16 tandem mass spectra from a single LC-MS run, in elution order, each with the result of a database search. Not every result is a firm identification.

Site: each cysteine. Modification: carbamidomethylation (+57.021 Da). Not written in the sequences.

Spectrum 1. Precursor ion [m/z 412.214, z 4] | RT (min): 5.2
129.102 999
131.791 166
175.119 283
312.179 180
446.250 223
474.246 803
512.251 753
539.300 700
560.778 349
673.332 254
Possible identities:
- ATKPQPPEAEREHR: 90%
Intensity explained: 39%
Observed mass: 1644.827 Da
Marked peaks: 175.12 is y1; 312.18 is y2; 512.25 is y8++; 560.78 is y9++; 673.33 is y11++

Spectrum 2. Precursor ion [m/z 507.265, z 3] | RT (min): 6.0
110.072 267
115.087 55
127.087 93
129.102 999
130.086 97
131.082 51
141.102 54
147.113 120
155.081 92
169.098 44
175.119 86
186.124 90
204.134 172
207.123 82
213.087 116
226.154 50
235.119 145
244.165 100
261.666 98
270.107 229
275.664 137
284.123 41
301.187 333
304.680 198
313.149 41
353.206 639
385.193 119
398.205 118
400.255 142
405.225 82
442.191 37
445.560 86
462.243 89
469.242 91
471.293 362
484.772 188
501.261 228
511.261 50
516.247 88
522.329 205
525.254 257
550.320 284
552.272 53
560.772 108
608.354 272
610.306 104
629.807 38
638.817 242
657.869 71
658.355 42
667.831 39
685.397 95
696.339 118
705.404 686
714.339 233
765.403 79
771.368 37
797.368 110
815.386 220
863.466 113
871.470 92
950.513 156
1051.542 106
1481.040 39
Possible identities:
- KGPDATSGTPHAVGPK: 99%
Intensity explained: 79%
Observed mass: 1518.773 Da
Marked peaks: 147.11 is y1; 244.17 is y2; 301.19 is y3; 400.26 is y4; 471.29 is y5; 608.35 is y6; 304.68 is y6++; 705.40 is y7; 353.21 is y7++; 863.47 is y9; 950.51 is y10; 1051.54 is y11; 667.83 is y14++; 445.56 is y14+++; 696.34 is y15++; 186.12 is b2; 398.21 is b4; 469.24 is b5; 714.34 is b8; 815.39 is b9; 525.25 is b11++; 560.77 is b12++; 610.31 is b13++; 638.82 is b14++; 129.10 is y1-H2O; 130.09 is y1-NH3; 226.15 is y2-H2O; 169.10 is b2-NH3; 552.27 is b6-H2O; 797.37 is b9-H2O; 516.25 is b11-H2O++; 629.81 is b14-H2O++; 501.26 is prec-H2O+++; 127.09 is int. GP-CO; 155.08 is int. GP; 207.12 is int. PH-CO; 213.09 is int. PD; 235.12 is int. PH; 270.11 is int. GPD; 284.12 is int. PDA; 405.23 is int. PHAV; 462.24 is int. PHAVG; 110.07 is Imm-H

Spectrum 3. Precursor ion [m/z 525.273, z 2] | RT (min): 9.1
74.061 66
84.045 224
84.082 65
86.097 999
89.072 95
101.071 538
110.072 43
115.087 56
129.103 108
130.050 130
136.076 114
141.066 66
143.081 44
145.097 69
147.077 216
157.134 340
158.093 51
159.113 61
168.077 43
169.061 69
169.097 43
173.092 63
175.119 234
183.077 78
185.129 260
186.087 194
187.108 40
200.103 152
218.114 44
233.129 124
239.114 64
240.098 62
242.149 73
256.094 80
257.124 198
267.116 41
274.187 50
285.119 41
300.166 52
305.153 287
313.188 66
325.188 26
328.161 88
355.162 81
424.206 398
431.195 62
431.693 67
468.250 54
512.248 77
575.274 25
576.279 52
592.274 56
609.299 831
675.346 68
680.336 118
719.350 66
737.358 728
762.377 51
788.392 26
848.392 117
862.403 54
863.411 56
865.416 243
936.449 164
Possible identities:
- IAQGAPSSYR: 99%
Intensity explained: 72%
Observed mass: 1048.531 Da
Marked peaks: 175.12 is y1; 512.25 is y4; 609.30 is y5; 305.15 is y5++; 680.34 is y6; 737.36 is y7; 865.42 is y8; 936.45 is y9; 185.13 is b2; 313.19 is b3; 158.09 is y1-NH3; 592.27 is y5-NH3; 719.35 is y7-H2O; 848.39 is y8-NH3; 424.21 is y8-H2O++; 157.13 is a2; 169.10 is int. AP; 186.09 is int. QG; 200.10 is int. AQ; 257.12 is int. AQG; 328.16 is int. AQGA; 84.05 is Imm-Q-NH3; 86.10 is Imm-L/I; 101.07 is Imm-Q; 136.08 is Imm-Y

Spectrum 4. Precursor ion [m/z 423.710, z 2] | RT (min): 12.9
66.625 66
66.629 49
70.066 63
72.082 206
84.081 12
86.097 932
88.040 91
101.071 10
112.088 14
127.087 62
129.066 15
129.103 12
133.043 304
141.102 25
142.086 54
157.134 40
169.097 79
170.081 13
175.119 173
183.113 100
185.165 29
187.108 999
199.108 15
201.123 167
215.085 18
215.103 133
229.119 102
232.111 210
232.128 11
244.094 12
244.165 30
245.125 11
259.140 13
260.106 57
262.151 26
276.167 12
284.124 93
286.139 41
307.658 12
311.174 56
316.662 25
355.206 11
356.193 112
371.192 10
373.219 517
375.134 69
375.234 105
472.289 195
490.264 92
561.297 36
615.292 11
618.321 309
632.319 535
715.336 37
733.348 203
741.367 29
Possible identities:
- DVCVPTR: 99%
Intensity explained: 57%
Observed mass: 845.405 Da
Marked peaks: 175.12 is y1; 276.17 is y2; 373.22 is y3; 472.29 is y4; 632.32 is y5; 316.66 is y5++; 215.10 is b2; 375.13 is b3; 259.14 is y2-NH3; 355.21 is y3-H2O; 356.19 is y3-NH3; 615.29 is y5-NH3; 307.66 is y5-H2O++; 88.04 is a1; 187.11 is a2; 199.11 is int. PT; 232.11 is int. VC-CO; 260.11 is int. VC; 70.07 is Imm-P; 72.08 is Imm-V; 112.09 is Imm-R-NH3; 133.04 is Imm-C(cam)
Probable second peptide in the scan: LDGADLSR, 2+, precursor 423.72. Ions: 229.12 is b2; 262.15 is y2; 286.14 is b3; 375.23 is y3; 490.26 is y4; 561.30 is y5; 618.32 is y6; 733.35 is y7

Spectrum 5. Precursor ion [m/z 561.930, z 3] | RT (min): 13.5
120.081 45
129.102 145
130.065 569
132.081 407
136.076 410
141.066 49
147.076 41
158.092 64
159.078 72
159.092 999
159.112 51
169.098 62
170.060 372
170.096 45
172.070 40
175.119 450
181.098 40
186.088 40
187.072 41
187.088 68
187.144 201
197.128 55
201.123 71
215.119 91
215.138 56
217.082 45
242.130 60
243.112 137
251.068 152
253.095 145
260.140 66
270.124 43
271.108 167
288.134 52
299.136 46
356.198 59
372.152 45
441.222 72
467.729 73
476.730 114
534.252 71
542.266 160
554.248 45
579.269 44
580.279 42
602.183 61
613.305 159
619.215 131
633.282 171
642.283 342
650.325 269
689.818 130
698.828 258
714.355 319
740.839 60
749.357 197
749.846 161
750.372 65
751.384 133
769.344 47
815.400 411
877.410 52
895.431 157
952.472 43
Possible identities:
- WTLSEDHTTATHER: 99%
Intensity explained: 52%
Observed mass: 1682.768 Da
Marked peaks: 175.12 is y1; 441.22 is y3; 542.27 is y4; 613.31 is y5; 714.36 is y6; 815.40 is y7; 952.47 is y8; 476.73 is y8++; 534.25 is y9++; 642.28 is y11++; 698.83 is y12++; 749.36 is y13++; 288.13 is b2; 158.09 is y1-NH3; 467.73 is y8-H2O++; 633.28 is y11-H2O++; 689.82 is y12-H2O++; 740.84 is y13-NH3++; 270.12 is b2-H2O; 260.14 is a2; 187.14 is int. TL-CO; 197.13 is int. TL-H2O; 201.12 is int. LS; 215.14 is int. TL; 217.08 is int. SE; 253.10 is int. DH; 159.09 is Imm-W

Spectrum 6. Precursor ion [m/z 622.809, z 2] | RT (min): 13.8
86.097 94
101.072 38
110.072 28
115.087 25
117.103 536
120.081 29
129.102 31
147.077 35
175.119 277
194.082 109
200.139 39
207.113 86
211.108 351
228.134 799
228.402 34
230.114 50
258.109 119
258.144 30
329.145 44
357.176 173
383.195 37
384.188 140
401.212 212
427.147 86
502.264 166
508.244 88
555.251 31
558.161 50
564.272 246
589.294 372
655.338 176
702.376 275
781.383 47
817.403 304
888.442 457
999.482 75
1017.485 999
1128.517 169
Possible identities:
- VQEADLSTPER: 99%
Intensity explained: 79%
Observed mass: 1243.603 Da
Marked peaks: 175.12 is y1; 401.21 is y3; 502.26 is y4; 589.29 is y5; 702.38 is y6; 817.40 is y7; 888.44 is y8; 1017.49 is y9; 228.13 is b2; 357.18 is b3; 384.19 is y3-NH3; 999.48 is y9-H2O; 1128.52 is y10-NH3; 564.27 is y10-H2O++; 211.11 is b2-NH3; 200.14 is a2; 230.11 is int. QE-CO; 258.11 is int. QE; 329.15 is int. QEA; 86.10 is Imm-L/I; 101.07 is Imm-Q

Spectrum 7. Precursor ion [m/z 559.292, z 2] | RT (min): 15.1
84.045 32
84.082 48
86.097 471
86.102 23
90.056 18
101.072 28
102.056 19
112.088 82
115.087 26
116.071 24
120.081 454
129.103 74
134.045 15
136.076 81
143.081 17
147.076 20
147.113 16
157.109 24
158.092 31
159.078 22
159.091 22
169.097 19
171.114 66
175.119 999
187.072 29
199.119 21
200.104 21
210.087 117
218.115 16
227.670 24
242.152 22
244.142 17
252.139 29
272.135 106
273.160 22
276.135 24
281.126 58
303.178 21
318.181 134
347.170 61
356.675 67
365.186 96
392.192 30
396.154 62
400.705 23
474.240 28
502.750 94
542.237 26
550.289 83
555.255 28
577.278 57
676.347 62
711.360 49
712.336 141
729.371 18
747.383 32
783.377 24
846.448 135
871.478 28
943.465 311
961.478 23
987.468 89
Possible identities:
- RDLMDALQR: 35%
Observed mass: 1116.569 Da
Marked peaks: 175.12 is y1; 303.18 is y2; 846.45 is y7; 961.48 is y8; 272.14 is b2; 943.47 is b8; 157.11 is y1-H2O; 158.09 is y1-NH3; 244.14 is a2; 550.29 is prec-H2O++; 159.08 is int. DA-CO; 187.07 is int. DA; 242.15 is int. LQ; 84.05 is Imm-Q-NH3; 86.10 is Imm-L/I; 101.07 is Imm-Q; 112.09 is Imm-R-NH3

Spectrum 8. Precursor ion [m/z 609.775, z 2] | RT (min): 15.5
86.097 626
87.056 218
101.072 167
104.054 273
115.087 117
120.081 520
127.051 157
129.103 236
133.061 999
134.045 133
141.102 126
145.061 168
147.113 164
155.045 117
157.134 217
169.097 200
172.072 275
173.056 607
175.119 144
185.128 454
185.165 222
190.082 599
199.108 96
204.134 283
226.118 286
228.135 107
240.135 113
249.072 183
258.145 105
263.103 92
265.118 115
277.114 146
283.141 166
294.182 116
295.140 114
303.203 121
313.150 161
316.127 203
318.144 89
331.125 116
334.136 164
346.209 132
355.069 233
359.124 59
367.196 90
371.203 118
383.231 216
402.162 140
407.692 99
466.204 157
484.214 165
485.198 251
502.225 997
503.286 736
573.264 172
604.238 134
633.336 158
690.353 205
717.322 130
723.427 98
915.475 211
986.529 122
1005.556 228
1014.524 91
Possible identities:
- IAMSDQAPAGSGN: 99%
Intensity explained: 56%
Observed mass: 1217.535 Da
Marked peaks: 133.06 is y1; 190.08 is y2; 277.11 is y3; 334.14 is y4; 502.23 is y6; 573.26 is y7; 185.13 is b2; 717.32 is b7; 172.07 is y2-H2O; 173.06 is y2-NH3; 316.13 is y4-H2O; 484.21 is y6-H2O; 485.20 is y6-NH3; 157.13 is a2; 127.05 is int. GS-H2O; 141.10 is int. AP-CO; 145.06 is int. GS; 169.10 is int. AP; 226.12 is int. PAG; 240.14 is int. APA; 313.15 is int. PAGS; 331.13 is int. SDQ; 402.16 is int. SDQA; 86.10 is Imm-L/I; 87.06 is Imm-N; 101.07 is Imm-Q; 104.05 is Imm-M
Probable second peptide in the scan: RVDYVGPQVGK, 2+, precursor 609.33. Ions: 147.11 is y1; 204.13 is y2; 303.20 is y3; 371.20 is b3; 633.34 is b5; 690.35 is b6; 915.48 is b8

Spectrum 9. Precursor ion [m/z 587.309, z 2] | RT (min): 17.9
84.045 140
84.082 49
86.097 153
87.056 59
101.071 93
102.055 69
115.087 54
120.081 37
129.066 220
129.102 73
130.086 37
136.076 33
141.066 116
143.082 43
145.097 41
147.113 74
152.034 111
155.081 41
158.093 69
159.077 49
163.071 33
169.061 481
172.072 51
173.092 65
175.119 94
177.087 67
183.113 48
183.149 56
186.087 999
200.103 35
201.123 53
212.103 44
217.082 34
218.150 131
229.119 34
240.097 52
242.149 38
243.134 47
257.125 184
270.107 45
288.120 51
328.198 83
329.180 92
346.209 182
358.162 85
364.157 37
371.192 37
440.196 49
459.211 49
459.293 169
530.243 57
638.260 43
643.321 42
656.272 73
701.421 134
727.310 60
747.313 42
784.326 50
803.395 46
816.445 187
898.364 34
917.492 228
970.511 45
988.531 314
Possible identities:
- GQATDIEIQAK: 99%
Intensity explained: 73%
Observed mass: 1172.603 Da
Marked peaks: 147.11 is y1; 218.15 is y2; 346.21 is y3; 459.29 is y4; 701.42 is y6; 816.45 is y7; 917.49 is y8; 988.53 is y9; 186.09 is b2; 257.13 is b3; 129.10 is y1-H2O; 130.09 is y1-NH3; 201.12 is y2-NH3; 328.20 is y3-H2O; 329.18 is y3-NH3; 169.06 is b2-NH3; 240.10 is b3-NH3; 158.09 is a2; 145.10 is int. AT-CO; 155.08 is int. AT-H2O; 173.09 is int. AT; 200.10 is int. QA; 217.08 is int. TD; 229.12 is int. DI; 242.15 is int. IQ; 243.13 is int. IE; 270.11 is int. ATD-H2O; 288.12 is int. ATD; 358.16 is int. DIE; 371.19 is int. EIQ; 459.21 is int. TDIE; 84.05 is Imm-E-H2O; 84.08 is Imm-K-NH3; 86.10 is Imm-L/I; 101.07 is Imm-Q; 102.06 is Imm-E

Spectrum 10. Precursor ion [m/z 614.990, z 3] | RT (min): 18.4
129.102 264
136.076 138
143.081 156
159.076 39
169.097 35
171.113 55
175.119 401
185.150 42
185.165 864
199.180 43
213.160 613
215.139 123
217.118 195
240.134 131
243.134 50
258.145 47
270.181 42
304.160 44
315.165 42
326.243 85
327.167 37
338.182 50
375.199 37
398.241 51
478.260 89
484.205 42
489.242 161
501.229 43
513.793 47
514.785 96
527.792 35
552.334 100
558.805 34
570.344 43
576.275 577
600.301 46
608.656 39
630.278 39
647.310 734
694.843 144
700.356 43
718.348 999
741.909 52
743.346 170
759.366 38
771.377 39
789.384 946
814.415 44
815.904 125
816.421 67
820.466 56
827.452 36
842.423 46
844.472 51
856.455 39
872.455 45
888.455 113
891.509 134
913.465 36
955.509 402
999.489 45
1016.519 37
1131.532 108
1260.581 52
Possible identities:
- VLIEKEDQVAAASNAER: 99%
Intensity explained: 78%
Observed mass: 1841.948 Da
Marked peaks: 175.12 is y1; 304.16 is y2; 375.20 is y3; 489.24 is y4; 576.28 is y5; 647.31 is y6; 718.35 is y7; 789.38 is y8; 888.46 is y9; 1016.52 is y10; 1131.53 is y11; 1260.58 is y12; 694.84 is y13++; 759.37 is y14++; 815.90 is y15++; 872.46 is y16++; 213.16 is b2; 326.24 is b3; 827.45 is b7; 955.51 is b8; 478.26 is b8++; 527.79 is b9++; 630.28 is y6-NH3; 771.38 is y8-H2O; 999.49 is y10-NH3; 185.17 is a2; 143.08 is int. AA; 159.08 is int. AS; 171.11 is int. VA; 215.14 is int. IE-CO; 240.13 is int. EK-H2O; 243.13 is int. IE; 258.15 is int. EK; 501.23 is int. KEDQ

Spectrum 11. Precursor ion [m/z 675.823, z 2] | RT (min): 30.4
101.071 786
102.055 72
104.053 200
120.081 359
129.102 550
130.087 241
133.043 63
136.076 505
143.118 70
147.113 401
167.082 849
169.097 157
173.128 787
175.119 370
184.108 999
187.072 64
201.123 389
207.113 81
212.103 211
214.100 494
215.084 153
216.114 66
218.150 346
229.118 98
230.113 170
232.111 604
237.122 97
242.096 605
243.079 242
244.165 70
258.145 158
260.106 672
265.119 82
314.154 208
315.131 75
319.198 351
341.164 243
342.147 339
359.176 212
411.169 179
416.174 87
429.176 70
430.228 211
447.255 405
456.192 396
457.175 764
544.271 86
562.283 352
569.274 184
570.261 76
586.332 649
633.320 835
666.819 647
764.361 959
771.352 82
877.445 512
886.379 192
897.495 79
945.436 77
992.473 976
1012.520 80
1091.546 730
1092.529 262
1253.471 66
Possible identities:
- QMVDLMADQTAK: 99%
Intensity explained: 67%
Observed mass: 1349.631 Da
Marked peaks: 147.11 is y1; 218.15 is y2; 319.20 is y3; 447.26 is y4; 562.28 is y5; 633.32 is y6; 764.36 is y7; 877.45 is y8; 992.47 is y9; 1091.55 is y10; 260.11 is b2; 359.18 is b3; 129.10 is y1-H2O; 130.09 is y1-NH3; 201.12 is y2-NH3; 430.23 is y4-NH3; 544.27 is y5-H2O; 242.10 is b2-H2O; 243.08 is b2-NH3; 341.16 is b3-H2O; 342.15 is b3-NH3; 456.19 is b4-H2O; 457.18 is b4-NH3; 569.27 is b5-H2O; 570.26 is b5-NH3; 771.35 is b7-H2O; 886.38 is b8-H2O; 101.07 is a1; 232.11 is a2; 666.82 is prec-H2O++; 187.07 is int. AD; 212.10 is int. QT-H2O; 229.12 is int. DL; 230.11 is int. QT; 315.13 is int. ADQ; 416.17 is int. ADQT; 104.05 is Imm-M

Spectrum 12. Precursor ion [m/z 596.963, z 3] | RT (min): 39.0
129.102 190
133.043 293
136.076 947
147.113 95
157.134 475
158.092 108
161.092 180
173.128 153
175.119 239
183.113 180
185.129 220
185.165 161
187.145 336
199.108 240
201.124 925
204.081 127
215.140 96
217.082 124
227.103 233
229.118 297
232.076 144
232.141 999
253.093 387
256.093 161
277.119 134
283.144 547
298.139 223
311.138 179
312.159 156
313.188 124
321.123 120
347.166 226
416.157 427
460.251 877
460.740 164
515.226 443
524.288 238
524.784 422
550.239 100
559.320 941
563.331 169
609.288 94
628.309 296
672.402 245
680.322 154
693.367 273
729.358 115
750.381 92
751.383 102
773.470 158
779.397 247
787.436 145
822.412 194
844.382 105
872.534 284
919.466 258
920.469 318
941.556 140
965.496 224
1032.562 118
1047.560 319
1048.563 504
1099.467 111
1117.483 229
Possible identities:
- DHYVLTDGTDIVIDGR: 99%
Intensity explained: 40%
Observed mass: 1787.867 Da
Marked peaks: 175.12 is y1; 232.14 is y2; 347.17 is y3; 460.25 is y4; 559.32 is y5; 672.40 is y6; 787.44 is y7; 253.09 is b2; 416.16 is b3; 515.23 is b4; 628.31 is b5; 729.36 is b6; 844.38 is b7; 1117.48 is b10; 158.09 is y1-NH3; 1099.47 is b10-H2O; 550.24 is b10-H2O++; 136.08 is Imm-Y

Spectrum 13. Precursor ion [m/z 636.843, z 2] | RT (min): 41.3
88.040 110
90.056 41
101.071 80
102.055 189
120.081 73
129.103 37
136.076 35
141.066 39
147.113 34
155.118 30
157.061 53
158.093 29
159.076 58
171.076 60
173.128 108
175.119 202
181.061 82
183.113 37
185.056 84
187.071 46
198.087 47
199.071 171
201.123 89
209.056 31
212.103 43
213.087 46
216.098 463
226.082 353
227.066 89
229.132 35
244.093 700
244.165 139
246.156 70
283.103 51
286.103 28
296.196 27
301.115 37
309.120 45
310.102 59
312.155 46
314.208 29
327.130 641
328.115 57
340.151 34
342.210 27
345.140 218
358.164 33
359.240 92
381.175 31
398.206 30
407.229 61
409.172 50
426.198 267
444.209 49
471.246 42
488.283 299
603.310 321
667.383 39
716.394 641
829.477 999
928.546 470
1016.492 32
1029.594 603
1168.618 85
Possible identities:
- NETVILDEIAR: 99%
Intensity explained: 79%
Observed mass: 1271.671 Da
Marked peaks: 175.12 is y1; 246.16 is y2; 359.24 is y3; 488.28 is y4; 603.31 is y5; 716.39 is y6; 829.48 is y7; 928.55 is y8; 1029.59 is y9; 244.09 is b2; 345.14 is b3; 444.21 is b4; 158.09 is y1-NH3; 229.13 is y2-NH3; 342.21 is y3-NH3; 226.08 is b2-H2O; 227.07 is b2-NH3; 327.13 is b3-H2O; 328.12 is b3-NH3; 426.20 is b4-H2O; 216.10 is a2; 173.13 is int. TV-CO; 183.11 is int. TV-H2O; 201.12 is int. TV; 296.20 is int. TVI-H2O; 314.21 is int. TVI; 471.25 is int. ILDE; 88.04 is Imm-D; 102.06 is Imm-E

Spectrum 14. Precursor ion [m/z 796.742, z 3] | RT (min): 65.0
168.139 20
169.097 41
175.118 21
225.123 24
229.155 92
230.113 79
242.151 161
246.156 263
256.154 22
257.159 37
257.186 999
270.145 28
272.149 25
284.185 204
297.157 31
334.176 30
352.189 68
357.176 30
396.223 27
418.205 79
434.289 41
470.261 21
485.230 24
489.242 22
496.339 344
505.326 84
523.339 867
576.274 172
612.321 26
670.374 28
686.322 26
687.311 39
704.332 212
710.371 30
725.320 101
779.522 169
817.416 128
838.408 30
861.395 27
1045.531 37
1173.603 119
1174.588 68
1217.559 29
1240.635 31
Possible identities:
- LQPATVDTFELGADLIQSAGDAR: 90%
Intensity explained: 26%
Observed mass: 2387.204 Da
Marked peaks: 175.12 is y1; 246.16 is y2; 418.21 is y4; 489.24 is y5; 576.27 is y6; 704.33 is y7; 817.42 is y8; 1045.53 is y10; 242.15 is b2; 686.32 is y7-H2O; 687.31 is y7-NH3; 225.12 is b2-NH3; 270.15 is int. PAT; 297.16 is int. QPA; 357.18 is int. LGAD; 470.26 is int. DLIQ

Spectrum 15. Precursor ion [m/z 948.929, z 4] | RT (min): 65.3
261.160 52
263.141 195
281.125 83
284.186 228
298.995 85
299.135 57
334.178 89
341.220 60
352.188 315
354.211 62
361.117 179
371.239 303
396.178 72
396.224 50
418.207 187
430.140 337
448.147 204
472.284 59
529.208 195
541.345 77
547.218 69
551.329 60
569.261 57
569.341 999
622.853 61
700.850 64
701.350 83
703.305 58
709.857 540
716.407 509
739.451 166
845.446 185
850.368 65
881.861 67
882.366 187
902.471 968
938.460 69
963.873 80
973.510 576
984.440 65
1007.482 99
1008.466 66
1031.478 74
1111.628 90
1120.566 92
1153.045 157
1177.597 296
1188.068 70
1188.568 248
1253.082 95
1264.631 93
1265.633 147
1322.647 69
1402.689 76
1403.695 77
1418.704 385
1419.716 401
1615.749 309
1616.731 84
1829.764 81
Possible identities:
- DMNSVIEDMSRDDGNTYFLGNPGSGFAGEFPTPVR: 90%
Intensity explained: 64%
Observed mass: 3791.687 Da
Marked peaks: 371.24 is y3; 472.28 is y4; 569.34 is y5; 716.41 is y6; 845.45 is y7; 902.47 is y8; 973.51 is y9; 1120.57 is y10; 1177.60 is y11; 1264.63 is y12; 1418.70 is y14; 709.86 is y14++; 361.12 is b3; 448.15 is b4; 547.22 is b5; 354.21 is y3-NH3; 551.33 is y5-H2O; 700.85 is y14-H2O++; 701.35 is y14-NH3++; 430.14 is b4-H2O; 529.21 is b5-H2O; 881.86 is b16-H2O++; 963.87 is b17-NH3++; 261.16 is int. FL; 299.14 is int. PGSG; 1419.72 is y14 isotope

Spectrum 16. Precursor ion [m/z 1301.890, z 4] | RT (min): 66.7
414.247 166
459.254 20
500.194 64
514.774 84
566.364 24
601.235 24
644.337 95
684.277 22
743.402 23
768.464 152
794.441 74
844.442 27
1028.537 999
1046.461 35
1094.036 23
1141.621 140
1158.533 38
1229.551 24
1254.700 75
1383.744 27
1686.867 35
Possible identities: unknown
Observed mass: 5203.531 Da

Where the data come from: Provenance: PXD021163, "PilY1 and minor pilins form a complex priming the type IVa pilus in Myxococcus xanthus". The sample is from Myxococcus xanthus DK 1622. The study asks how PilY1 and four minor pilins contribute to type IVa pilus extension in Myxococcus xanthus. Label-free proteomics was used on whole-cell extracts of cells grown on CTT agar and on pull-downs of tagged PilY1.3 or PilW3 against tagged GFP controls, to find interaction partners within the pilus machine. Recorded for this sample: strain: DK1622 derivative. Proteins were subjected to digestion with trypsin. Mass spectrometer: Q Exactive.